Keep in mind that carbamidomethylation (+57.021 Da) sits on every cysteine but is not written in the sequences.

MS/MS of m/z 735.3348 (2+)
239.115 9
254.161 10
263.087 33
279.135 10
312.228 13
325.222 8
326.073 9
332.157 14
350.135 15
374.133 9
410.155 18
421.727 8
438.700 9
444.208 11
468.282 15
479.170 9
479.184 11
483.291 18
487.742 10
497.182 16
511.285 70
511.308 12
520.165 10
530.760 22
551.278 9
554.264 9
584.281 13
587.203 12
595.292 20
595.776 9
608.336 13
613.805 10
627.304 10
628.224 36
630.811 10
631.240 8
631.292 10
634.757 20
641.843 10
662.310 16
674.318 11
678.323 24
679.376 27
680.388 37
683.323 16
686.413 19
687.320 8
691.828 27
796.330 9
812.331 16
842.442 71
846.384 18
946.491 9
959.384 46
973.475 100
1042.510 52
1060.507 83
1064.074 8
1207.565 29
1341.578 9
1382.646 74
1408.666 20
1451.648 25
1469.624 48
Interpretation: KPGEVPAYMSFDE
Estimated confidence: 99%
Mods: none
Calculated monoisotopic mass: 1468.6544 Da
Precursor error: +0.4 ppm
Explained intensity: 53%
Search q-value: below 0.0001
Organism: Caulobacter vibrioides
Precursor neutral mass: 1468.655 Da
Order not fixed by the main ion series: P2-V5, D12-E13
Annotated peaks: y2 (263.087), int. PAY (332.157), int. SFD (350.135), y3 (410.155), b8^2+ (421.727), y4-H2O (479.170), a5 (483.291), y4 (497.182), b5 (511.285), b10^2+ (530.760), int. PGEVPA (551.278), b11-H2O^2+ (595.292), b11-NH3^2+ (595.776), b6 (608.336), y5 (628.224), b7 (679.376), b8 (842.442), y8 (959.384), b9 (973.475), b10-H2O (1042.510), b10 (1060.507), b11 (1207.565), y12 (1341.578)

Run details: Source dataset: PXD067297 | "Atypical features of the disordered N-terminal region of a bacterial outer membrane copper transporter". This sample is of Caulobacter vibrioides NA1000 origin. Periplasmic/OM extraction with Zwittergent, FASP digestion with trypsin or trypsin/Glu-C, nanoElute C18 column, timsTOF Pro PASEF, Mascot search. Sample details: strain: NA1000; medium: PYE. enzyme=trypsin. Acquired on timsTOF Pro.